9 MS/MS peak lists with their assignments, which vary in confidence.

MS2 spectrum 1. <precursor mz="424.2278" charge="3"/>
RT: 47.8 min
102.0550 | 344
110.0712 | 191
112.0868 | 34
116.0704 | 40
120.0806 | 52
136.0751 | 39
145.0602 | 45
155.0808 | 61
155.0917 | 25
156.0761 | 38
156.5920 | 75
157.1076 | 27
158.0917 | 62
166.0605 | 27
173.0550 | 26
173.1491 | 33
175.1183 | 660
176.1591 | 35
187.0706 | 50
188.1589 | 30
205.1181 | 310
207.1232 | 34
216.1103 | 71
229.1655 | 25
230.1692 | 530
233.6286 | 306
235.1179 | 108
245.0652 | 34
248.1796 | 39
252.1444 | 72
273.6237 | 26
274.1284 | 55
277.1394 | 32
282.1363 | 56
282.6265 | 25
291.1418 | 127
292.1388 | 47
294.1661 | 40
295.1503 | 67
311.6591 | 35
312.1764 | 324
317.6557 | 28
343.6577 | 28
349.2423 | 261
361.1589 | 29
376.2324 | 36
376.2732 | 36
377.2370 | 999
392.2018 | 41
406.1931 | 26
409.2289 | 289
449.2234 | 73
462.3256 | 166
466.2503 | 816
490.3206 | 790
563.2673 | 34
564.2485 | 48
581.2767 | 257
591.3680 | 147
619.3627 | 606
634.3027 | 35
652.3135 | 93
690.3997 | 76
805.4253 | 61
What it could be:
1. [TMT6plex]-FLEAN[Deamidated]GPHR [very strong, 99%]
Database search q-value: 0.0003
Species: Mus musculus
Order not shown by the fragments: none
Peak identities:
175.1183 y1
312.1764 y2
156.5920 y2^2
409.2289 y3
205.1181 y3^2
466.2503 y4
233.6286 y4^2
581.2767 y5
291.1418 y5^2
652.3135 y6
377.2370 b1
490.3206 b2
619.3627 b3
690.3997 b4
805.4253 b5
157.1076 y1-H2O
158.0917 y1-NH3
294.1661 y2-H2O
295.1503 y2-NH3
392.2018 y3-NH3
449.2234 y4-NH3
564.2485 y5-NH3
282.6265 y5-NH3^2
349.2423 a1
462.3256 a2
591.3680 a3
145.0602 internal N[Deamidated]G-CO
155.0808 internal GP
173.0550 internal N[Deamidated]G
187.0706 internal AN[Deamidated]
207.1232 internal PH-CO
235.1179 internal PH
292.1388 internal GPH
102.0550 imm. E
110.0712 imm. H
112.0868 imm. R-NH3
120.0806 imm. F
230.1692 tag ion

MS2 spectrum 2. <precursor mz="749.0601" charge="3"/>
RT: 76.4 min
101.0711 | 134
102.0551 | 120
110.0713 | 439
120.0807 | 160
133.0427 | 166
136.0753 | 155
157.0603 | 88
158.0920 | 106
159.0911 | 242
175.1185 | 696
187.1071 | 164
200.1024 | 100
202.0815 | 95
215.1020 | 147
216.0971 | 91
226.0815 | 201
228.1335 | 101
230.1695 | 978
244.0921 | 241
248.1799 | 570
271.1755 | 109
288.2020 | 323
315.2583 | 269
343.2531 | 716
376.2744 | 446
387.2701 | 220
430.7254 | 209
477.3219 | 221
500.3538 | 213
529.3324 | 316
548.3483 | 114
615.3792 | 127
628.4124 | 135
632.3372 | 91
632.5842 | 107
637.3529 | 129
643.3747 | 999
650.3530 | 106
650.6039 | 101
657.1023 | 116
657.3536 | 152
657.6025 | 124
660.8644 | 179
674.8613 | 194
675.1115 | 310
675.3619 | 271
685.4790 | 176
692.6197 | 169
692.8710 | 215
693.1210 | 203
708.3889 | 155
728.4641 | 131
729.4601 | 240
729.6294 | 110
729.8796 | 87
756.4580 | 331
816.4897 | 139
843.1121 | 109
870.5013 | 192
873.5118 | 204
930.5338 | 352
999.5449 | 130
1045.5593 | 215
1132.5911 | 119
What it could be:
1. [TMT6plex]-IWNLNENSN[Deamidated]GGSTQLVLR [very strong, 99%]
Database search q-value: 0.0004
Species: Mus musculus
Order not shown by the fragments: none
Peak identities:
175.1185 y1
288.2020 y2
387.2701 y3
500.3538 y4
628.4124 y5
729.4601 y6
816.4897 y7
873.5118 y8
930.5338 y9
1045.5593 y10
1132.5911 y11
343.2531 b1
529.3324 b2
643.3747 b3
756.4580 b4
870.5013 b5
999.5449 b6
158.0920 y1-NH3
271.1755 y2-NH3
315.2583 a1
615.3792 a3
728.4641 a4
202.0815 internal NS
216.0971 internal NE-CO
226.0815 internal NE-H2O
228.1335 internal NL
244.0921 internal NE
101.0711 imm. Q
102.0551 imm. E
159.0911 imm. W
230.1695 tag ion

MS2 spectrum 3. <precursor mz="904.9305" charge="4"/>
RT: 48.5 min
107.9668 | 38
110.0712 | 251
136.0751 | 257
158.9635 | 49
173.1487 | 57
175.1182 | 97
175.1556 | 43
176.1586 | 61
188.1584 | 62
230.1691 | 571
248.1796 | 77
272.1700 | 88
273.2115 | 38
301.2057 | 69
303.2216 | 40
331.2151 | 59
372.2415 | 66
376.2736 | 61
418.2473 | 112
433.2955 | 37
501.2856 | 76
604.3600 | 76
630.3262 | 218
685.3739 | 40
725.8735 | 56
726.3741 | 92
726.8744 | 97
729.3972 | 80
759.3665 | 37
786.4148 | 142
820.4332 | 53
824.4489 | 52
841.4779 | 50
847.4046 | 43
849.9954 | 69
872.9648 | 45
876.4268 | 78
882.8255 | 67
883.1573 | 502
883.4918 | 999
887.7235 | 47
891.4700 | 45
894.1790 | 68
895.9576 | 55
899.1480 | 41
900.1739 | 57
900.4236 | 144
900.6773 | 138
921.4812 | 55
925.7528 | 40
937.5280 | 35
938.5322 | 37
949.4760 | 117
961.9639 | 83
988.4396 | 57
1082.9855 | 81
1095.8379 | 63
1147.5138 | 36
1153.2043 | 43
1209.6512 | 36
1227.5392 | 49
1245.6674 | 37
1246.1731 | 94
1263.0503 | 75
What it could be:
1. [TMT6plex]-TSPDENDSAYQ[Deamidated]VRPVC[Carbamidomethyl]DC[Carbamidomethyl]QAHLLWNRPR at M+2 [weak, 50%]
2. [TMT6plex]-TSPDENDSAYQVRPVC[Carbamidomethyl]DC[Carbamidomethyl]QAHLLWNRPR at M+3 [very weak, 20%]
3. [TMT6plex]-TSPDENDSAYQVRPVC[Carbamidomethyl]DC[Carbamidomethyl]Q[Deamidated]AHLLWNRPR at M+2 [very weak, 10%]
4. [TMT6plex]-TSPDEN[Deamidated]DSAYQVRPVC[Carbamidomethyl]DC[Carbamidomethyl]QAHLLWNRPR at M+2 [very weak, 5%]
Species: Mus musculus
Peak identities, taking the likeliest candidate:
175.1182 y1
272.1700 y2
841.4779 y6
725.8735 y11^2
726.3741 y17^3
876.4268 y21^3
331.2151 b1
418.2473 b2
630.3262 b4
759.3665 b5
988.4396 b7
847.4046 b13^2
1082.9855 b17^2
887.7235 b21^3
1147.5138 b27^3
824.4489 y6-NH3
937.5280 y7-NH3
303.2216 a1
900.1739 parent-NH3^4
110.0712 imm. H
136.0751 imm. Y
230.1691 tag ion
900.4236 parent-NH3^4 13C
900.6773 parent-NH3^4 13C2
938.5322 y7-NH3 13C

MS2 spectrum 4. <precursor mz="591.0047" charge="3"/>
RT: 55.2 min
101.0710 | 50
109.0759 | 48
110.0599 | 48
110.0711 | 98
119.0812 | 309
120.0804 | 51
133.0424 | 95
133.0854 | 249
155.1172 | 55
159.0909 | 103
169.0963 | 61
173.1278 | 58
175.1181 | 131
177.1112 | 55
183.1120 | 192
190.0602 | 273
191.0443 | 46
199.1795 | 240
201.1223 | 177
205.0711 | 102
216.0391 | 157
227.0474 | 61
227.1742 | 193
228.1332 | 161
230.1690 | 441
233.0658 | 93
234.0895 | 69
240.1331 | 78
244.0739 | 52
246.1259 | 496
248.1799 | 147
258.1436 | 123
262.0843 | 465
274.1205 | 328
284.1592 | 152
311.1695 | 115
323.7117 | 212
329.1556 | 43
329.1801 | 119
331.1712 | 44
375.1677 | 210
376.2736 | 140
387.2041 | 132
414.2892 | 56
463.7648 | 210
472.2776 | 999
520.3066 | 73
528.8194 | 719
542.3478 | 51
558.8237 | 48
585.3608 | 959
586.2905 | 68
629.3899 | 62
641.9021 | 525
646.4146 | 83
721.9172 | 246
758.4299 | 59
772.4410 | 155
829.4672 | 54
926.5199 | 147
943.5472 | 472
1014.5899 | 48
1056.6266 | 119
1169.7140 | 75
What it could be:
1. AGVTC[Carbamidomethyl]IILPAENRK[TMT6plex] [very strong, 99%]
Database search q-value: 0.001
Species: Mus musculus
Order not shown by the fragments: A1-V3, P9-E11, N12-R13
Peak identities:
376.2736 y1
646.4146 y3
323.7117 y3^2
943.5472 y6
472.2776 y6^2
1056.6266 y7
528.8194 y7^2
1169.7140 y8
585.3608 y8^2
641.9021 y9^2
721.9172 y10^2
772.4410 y11^2
228.1332 b3
329.1801 b4
629.3899 y3-NH3
758.4299 y4-NH3
829.4672 y5-NH3
926.5199 y6-NH3
463.7648 y6-NH3^2
520.3066 y7-NH3^2
311.1695 b4-H2O
101.0710 a2
169.0963 internal PA
173.1278 internal VT-CO
183.1120 internal VT-H2O
199.1795 internal II-CO
201.1223 internal VT
227.1742 internal II
234.0895 internal TC[Carbamidomethyl]-CO
240.1331 internal GVT-H2O
244.0739 internal TC[Carbamidomethyl]-H2O
246.1259 internal C[Carbamidomethyl]I-CO
258.1436 internal GVT
262.0843 internal TC[Carbamidomethyl]
274.1205 internal C[Carbamidomethyl]I
375.1677 internal TC[Carbamidomethyl]I
387.2041 internal C[Carbamidomethyl]II
133.0424 imm. C(cam)
230.1690 tag ion

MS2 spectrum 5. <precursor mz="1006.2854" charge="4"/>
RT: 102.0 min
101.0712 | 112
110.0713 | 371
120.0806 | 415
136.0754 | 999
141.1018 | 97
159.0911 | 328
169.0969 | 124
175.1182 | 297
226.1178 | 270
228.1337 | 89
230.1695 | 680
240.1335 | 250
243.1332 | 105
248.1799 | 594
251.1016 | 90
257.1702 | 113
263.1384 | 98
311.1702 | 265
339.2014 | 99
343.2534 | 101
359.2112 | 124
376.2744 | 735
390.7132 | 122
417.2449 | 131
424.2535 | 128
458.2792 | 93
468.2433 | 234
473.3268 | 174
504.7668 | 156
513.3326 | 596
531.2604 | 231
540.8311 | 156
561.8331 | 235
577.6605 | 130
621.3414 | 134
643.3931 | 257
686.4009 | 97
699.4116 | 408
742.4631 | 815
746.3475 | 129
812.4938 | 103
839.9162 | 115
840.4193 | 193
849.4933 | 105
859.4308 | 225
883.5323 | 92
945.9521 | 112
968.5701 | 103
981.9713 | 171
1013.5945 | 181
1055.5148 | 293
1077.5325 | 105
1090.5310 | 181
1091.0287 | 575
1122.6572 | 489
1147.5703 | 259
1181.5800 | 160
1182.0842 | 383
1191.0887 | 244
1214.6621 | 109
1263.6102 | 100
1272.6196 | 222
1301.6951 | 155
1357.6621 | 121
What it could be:
1. [TMT6plex]-EGDSAGLLYWN[Deamidated]SRPDAFAISYVAALPAAALWHK[TMT6plex] at M+2 [strong, 90%]
Species: Mus musculus
Order not shown by the fragments: G2-D3, S4-G6, L8-R13, P14-A16, V22-A23, A24-L25, P26-A28
Peak identities:
376.2744 y1
513.3326 y2
257.1702 y2^2
699.4116 y3
812.4938 y4
883.5323 y5
1122.6572 y8
561.8331 y8^2
359.2112 b1
531.2604 b3
746.3475 b6
859.4308 b7
840.4193 b13^2
981.9713 b16^2
1055.5148 b17^2
1091.0287 b18^2
1147.5703 b19^2
1191.0887 b20^2
1272.6196 b21^2
1357.6621 b23^2
1182.0842 b20-H2O^2
1263.6102 b21-H2O^2
141.1018 internal PA-CO
169.0969 internal PA
240.1335 internal PAA
251.1016 internal SY
263.1384 internal YV
311.1702 internal PAAA
424.2535 internal PAAAL
110.0713 imm. H
120.0806 imm. F
136.0754 imm. Y
159.0911 imm. W
230.1695 tag ion

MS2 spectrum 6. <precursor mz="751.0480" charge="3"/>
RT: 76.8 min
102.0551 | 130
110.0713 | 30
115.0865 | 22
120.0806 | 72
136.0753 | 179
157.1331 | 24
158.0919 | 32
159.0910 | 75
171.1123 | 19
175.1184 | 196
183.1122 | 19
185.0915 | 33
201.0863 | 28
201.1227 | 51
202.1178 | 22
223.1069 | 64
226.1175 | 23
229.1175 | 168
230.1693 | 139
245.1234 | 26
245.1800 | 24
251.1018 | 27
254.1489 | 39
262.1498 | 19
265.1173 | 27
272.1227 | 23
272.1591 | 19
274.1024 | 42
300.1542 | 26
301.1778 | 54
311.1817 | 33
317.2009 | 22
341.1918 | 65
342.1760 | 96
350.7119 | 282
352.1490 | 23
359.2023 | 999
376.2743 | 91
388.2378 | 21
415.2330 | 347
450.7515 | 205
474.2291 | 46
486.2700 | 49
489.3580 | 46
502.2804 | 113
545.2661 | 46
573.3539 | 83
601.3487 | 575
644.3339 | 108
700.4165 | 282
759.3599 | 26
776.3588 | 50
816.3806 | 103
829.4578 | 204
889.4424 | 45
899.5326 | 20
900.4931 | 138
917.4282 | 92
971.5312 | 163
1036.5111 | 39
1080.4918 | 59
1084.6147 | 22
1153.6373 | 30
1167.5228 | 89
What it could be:
1. [TMT6plex]-SAGGVVEAAISYTGDVADPSR [very strong, 99%]
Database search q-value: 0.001
Cleavage: one end was not made by the enzyme
Order not shown by the fragments: none
Peak identities:
175.1184 y1
262.1498 y2
359.2023 y3
474.2291 y4
545.2661 y5
644.3339 y6
759.3599 y7
816.3806 y8
917.4282 y9
1080.4918 y10
1167.5228 y11
776.3588 y15^2
317.2009 b1
388.2378 b2
502.2804 b4
601.3487 b5
700.4165 b6
829.4578 b7
900.4931 b8
971.5312 b9
1084.6147 b10
158.0919 y1-NH3
245.1234 y2-NH3
341.1918 y3-H2O
342.1760 y3-NH3
1153.6373 b11-H2O
573.3539 a5
171.1123 internal VA
183.1122 internal IS-H2O
185.0915 internal PS
201.0863 internal EA
201.1227 internal IS
223.1069 internal SY-CO
229.1175 internal VE
251.1018 internal SY
254.1489 internal AIS-H2O
265.1173 internal YT
272.1227 internal EAA
272.1591 internal AIS
274.1024 internal TGD
300.1542 internal VEA
352.1490 internal SYT
102.0551 imm. E
136.0753 imm. Y
230.1693 tag ion

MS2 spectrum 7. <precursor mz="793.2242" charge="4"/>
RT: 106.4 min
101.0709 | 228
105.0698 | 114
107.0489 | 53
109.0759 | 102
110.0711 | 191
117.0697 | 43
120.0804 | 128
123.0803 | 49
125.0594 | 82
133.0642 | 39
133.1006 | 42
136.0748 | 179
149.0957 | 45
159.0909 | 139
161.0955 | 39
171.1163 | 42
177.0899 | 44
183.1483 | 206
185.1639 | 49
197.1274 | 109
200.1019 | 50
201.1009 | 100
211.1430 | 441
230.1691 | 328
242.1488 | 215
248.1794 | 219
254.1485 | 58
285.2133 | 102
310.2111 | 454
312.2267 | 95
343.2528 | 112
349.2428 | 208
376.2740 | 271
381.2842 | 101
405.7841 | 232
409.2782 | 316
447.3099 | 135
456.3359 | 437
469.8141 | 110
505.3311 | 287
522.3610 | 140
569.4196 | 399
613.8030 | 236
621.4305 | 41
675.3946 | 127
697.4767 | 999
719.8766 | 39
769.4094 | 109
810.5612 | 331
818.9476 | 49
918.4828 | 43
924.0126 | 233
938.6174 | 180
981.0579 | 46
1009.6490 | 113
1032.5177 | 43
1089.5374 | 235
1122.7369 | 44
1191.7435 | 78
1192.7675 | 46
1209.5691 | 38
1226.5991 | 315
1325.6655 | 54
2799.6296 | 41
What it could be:
1. [TMT6plex]-LLIQLQALSLPLVVIVHGNQDNNAK[TMT6plex] at M+1 [very strong, 99%]
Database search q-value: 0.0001
Species: Mus musculus
Order not shown by the fragments: S9-L10, P11-L12, Q20-D21
Peak identities:
376.2740 y1
447.3099 y2
675.3946 y4
918.4828 y6
1032.5177 y7
1089.5374 y8
1226.5991 y9
613.8030 y9^2
1325.6655 y10
719.8766 y11^2
769.4094 y12^2
818.9476 y13^2
924.0126 y15^2
343.2528 b1
456.3359 b2
569.4196 b3
697.4767 b4
810.5612 b5
938.6174 b6
1009.6490 b7
1122.7369 b8
1209.5691 y9-NH3
183.1483 internal LP-CO
200.1019 internal QA
211.1430 internal LP
242.1488 internal IQ
310.2111 internal PLV
312.2267 internal LVV
409.2782 internal PLVV
522.3610 internal PLVVI
621.4305 internal PLVVIV
101.0709 imm. Q
110.0711 imm. H
230.1691 tag ion

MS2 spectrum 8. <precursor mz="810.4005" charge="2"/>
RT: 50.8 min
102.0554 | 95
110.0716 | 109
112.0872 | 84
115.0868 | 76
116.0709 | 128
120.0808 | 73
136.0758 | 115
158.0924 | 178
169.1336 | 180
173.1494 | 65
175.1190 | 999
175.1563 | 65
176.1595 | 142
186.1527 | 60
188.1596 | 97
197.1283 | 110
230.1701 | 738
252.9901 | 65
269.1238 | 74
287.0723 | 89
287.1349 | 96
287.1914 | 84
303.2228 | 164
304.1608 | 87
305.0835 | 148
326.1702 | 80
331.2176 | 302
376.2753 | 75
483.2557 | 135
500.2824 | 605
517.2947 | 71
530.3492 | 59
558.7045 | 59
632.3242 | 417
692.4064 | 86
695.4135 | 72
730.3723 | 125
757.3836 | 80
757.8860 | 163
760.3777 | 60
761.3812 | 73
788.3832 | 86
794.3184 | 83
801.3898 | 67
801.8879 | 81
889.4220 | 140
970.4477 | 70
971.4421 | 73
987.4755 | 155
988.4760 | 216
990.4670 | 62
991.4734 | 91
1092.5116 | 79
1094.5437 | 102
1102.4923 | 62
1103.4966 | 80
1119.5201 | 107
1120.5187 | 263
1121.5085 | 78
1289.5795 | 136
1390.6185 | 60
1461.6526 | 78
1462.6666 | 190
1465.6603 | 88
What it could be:
1. [TMT6plex]-TWDQETEPVER at M+1 [very strong, 99%]
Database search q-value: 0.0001
Species: Mus musculus
Order not shown by the fragments: P8-V9
Peak identities:
175.1190 y1
304.1608 y2
500.2824 y4
730.3723 y6
987.4755 y8
1102.4923 y9
331.2176 b1
517.2947 b2
632.3242 b3
760.3777 b4
889.4220 b5
990.4670 b6
1119.5201 b7
158.0924 y1-NH3
287.1349 y2-NH3
483.2557 y4-NH3
970.4477 y8-NH3
303.2228 a1
801.3898 parent-NH3^2
169.1336 internal PV-CO
197.1283 internal PV
326.1702 internal EPV
102.0554 imm. E
112.0872 imm. R-NH3
230.1701 tag ion
761.3812 b4 13C
801.8879 parent-NH3^2 13C
988.4760 y8 13C
991.4734 b6 13C
1103.4966 y9 13C
1120.5187 b7 13C

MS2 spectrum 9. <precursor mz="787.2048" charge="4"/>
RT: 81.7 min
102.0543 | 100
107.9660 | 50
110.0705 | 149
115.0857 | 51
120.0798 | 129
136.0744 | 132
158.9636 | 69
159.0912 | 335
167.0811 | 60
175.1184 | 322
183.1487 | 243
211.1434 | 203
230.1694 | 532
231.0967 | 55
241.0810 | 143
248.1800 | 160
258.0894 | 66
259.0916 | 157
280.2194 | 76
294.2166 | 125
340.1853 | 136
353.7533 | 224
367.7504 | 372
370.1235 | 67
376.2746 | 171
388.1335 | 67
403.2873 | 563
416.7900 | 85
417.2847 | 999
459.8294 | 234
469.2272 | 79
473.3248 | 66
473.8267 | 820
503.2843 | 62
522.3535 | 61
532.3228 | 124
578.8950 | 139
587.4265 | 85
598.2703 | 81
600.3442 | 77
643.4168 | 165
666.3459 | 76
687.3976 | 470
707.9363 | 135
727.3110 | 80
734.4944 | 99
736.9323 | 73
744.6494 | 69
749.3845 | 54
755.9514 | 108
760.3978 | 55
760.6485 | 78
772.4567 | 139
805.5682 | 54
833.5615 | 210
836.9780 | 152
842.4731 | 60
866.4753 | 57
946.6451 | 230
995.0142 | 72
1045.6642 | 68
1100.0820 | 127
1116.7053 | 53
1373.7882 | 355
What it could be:
1. [TMT6plex]-K[TMT6plex]FVIPLEEEEVPC[Carbamidomethyl]AGVK[TMT6plex]PLFR at M+1 [very strong, 99%]
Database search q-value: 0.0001
Species: Mus musculus
Order not shown by the fragments: P12-C13, G15-K17, P18-F20
Peak identities:
175.1184 y1
532.3228 y4
1045.6642 y7
1116.7053 y8
1373.7882 y10
687.3976 y10^2
736.9323 y11^2
995.0142 y15^2
1100.0820 y17^2
587.4265 b1
294.2166 b1^2
734.4944 b2
367.7504 b2^2
833.5615 b3
417.2847 b3^2
946.6451 b4
473.8267 b4^2
522.3535 b5^2
578.8950 b6^2
643.4168 b7^2
707.9363 b8^2
772.4567 b9^2
836.9780 b10^2
805.5682 a3
183.1487 internal IP-CO
211.1434 internal IP
231.0967 internal EE-CO
241.0810 internal EE-H2O
258.0894 internal PC[Carbamidomethyl]
259.0916 internal EE
340.1853 internal PLE
370.1235 internal EEE-H2O
388.1335 internal EEE
469.2272 internal PLEE
598.2703 internal PLEEE
727.3110 internal PLEEEE
842.4731 internal PC[Carbamidomethyl]AGVK[TMT6plex]
102.0543 imm. E
120.0798 imm. F
230.1694 tag ion

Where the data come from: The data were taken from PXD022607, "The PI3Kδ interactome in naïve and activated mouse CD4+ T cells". This sample is of Mus musculus origin. Cleavage enzyme: trypsin. Acquisition details: instrument Q Exactive Plus, fragmentation HCD.